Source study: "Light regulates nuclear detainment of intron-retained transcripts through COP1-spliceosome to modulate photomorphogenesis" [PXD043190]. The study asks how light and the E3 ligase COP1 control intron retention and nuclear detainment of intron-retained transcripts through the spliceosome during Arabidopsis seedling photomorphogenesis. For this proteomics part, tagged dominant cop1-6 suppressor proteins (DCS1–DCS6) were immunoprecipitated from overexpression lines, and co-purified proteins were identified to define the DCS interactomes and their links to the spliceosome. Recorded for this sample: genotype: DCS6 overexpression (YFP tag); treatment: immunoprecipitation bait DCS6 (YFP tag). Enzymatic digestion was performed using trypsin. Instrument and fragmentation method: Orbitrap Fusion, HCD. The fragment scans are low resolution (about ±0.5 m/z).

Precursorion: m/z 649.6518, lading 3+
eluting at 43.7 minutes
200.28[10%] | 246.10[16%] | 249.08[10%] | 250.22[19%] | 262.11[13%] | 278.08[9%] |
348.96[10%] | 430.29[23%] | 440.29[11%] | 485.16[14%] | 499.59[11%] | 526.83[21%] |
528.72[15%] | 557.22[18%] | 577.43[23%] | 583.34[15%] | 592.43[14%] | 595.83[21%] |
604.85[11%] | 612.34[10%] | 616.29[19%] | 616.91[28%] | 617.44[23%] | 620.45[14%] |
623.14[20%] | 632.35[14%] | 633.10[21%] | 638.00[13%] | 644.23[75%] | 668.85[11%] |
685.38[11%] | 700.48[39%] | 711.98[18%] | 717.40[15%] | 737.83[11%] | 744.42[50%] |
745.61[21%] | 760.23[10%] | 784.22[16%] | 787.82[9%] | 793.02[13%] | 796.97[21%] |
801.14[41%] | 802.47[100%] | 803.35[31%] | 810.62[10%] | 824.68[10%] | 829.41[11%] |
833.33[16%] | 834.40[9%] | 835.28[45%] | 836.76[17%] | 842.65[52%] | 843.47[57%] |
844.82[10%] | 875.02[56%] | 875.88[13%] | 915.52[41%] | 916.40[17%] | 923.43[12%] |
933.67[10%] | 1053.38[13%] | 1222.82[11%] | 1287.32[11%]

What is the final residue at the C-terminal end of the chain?
Arginine, i.e. R.

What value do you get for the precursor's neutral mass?
Computed: 1945.934 Da. Method: (m/z − 1.00728) × 3.

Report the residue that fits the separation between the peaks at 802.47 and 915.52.
Taking the difference yields 113.05, in agreement with leucine or isoleucine (L/I), residue mass 113.08.

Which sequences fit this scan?
1. AQM(ox)NSISM(ox)HLGESVAIAR (confidence 99%)

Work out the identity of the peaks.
{"y8": 802.47, "b16-H2O(2+)": 842.65, "y9": 915.52, "y15(2+)": 801.14, "y13(2+)": 700.48, "y8 M+1": 803.35, "y4": 430.29, "y10(2+)": 526.83, "y6": 616.29, "y9 M+1": 916.40, "y2": 246.10}

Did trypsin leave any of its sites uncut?
Zero missed sites.

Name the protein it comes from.
Vacuolar protein sorting-associated protein 24 homolog 1 (VPS24-1, Q9FFB3), residues 84 to 101.

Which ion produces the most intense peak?
The ion y8 accounts for m/z 802.47: the last 8 residues (GESVAIAR), charge 1+.